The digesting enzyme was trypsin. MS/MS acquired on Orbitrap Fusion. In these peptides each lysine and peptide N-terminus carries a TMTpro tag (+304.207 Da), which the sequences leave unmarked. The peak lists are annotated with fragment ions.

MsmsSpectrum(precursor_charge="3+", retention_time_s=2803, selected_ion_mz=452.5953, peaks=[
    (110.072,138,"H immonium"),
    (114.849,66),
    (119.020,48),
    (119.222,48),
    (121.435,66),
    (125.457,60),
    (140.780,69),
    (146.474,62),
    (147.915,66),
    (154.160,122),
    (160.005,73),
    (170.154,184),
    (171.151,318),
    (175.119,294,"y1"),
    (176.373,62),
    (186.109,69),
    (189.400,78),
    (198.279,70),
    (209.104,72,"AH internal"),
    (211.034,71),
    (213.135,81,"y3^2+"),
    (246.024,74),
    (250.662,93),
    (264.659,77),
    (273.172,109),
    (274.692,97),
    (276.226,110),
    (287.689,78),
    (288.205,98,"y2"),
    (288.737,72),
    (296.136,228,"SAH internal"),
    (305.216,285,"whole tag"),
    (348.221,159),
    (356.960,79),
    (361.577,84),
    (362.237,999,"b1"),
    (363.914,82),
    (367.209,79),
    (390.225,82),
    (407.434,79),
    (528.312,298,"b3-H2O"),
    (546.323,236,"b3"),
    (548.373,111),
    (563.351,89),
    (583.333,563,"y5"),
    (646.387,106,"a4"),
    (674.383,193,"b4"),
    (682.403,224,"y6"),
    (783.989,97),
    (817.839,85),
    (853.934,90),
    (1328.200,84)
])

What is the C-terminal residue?
R, that is, arginine.

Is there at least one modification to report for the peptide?
No, none to report.

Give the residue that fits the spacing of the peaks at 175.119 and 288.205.
The interval measures 113.086 and matches leucine or isoleucine (L/I), residue mass 113.084.

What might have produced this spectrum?
1) GPSQVSAHLR (0.99)

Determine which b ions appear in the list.
b1, b3 and b4.

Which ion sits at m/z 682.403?
For m/z 682.403, the assignment is y6: the last 6 residues (VSAHLR), charge 1+.

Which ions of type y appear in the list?
y1, y2, y3, y5 and y6.

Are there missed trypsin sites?
None.